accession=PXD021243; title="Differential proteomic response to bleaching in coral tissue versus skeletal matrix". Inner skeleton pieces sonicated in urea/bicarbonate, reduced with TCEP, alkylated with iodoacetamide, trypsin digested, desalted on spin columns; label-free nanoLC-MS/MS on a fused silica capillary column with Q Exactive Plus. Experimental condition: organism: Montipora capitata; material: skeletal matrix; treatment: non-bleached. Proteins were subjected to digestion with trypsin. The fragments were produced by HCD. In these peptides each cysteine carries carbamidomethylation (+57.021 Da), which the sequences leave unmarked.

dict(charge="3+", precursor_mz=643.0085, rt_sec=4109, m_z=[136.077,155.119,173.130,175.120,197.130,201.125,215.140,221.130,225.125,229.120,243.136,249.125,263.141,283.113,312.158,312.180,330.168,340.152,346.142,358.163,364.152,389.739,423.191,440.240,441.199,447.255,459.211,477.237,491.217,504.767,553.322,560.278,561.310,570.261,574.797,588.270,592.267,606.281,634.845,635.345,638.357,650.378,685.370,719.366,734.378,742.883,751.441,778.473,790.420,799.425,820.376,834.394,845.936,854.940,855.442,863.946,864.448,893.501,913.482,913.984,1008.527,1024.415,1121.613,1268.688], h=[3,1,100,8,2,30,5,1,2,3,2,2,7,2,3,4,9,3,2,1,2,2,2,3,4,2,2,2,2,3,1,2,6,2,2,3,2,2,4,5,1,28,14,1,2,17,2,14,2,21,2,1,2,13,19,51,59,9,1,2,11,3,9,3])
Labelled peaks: 173.130 [a2]; 175.120 [y1]; 201.125 [b2]; 215.140 [internal EL-CO]; 221.130 [internal TF-CO]; 225.125 [internal EL-H2O]; 229.120 [internal VE]; 243.136 [internal EL]; 249.125 [internal TF]; 312.158 [b3-H2O]; 312.180 [y2]; 330.168 [b3]; 340.152 [internal ELD-H2O]; 346.142 [internal DTF-H2O]; 358.163 [internal ELD]; 364.152 [internal DTF]; 389.739 [y6++]; 440.240 [y3]; 447.255 [y7++]; 459.211 [internal ELDT]; 477.237 [internal LDTF]; 491.217 [internal FLN[Deamidated]D]; 504.767 [y8++]; 553.322 [y4]; 561.310 [y9++]; 634.845 [y10++]; 635.345 [y10++ iso1]; 650.378 [y5]; 685.370 [y11++]; 742.883 [y12++]; 778.473 [y6]; 790.420 [y13-H2O++]; 799.425 [y13++]; 854.940 [y14-H2O++]; 855.442 [y14-NH3++]; 863.946 [y14++]; 864.448 [y14++ iso1]; 893.501 [y7]; 913.482 [y15++]; 913.984 [y15++ iso1]; 1008.527 [y8]; 1121.613 [y9]; 1268.688 [y10]
Putative peptide: TVELDTFLN[Deamidated]DKPIQHR
Reliability: 99%
Chemical formula: C85H135N23O28
Explained intensity: 91%
Backbone bonds with an ion: 15 of 15
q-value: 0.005
Observed mass: 1926.004 Da
Residues whose order the peaks leave open: none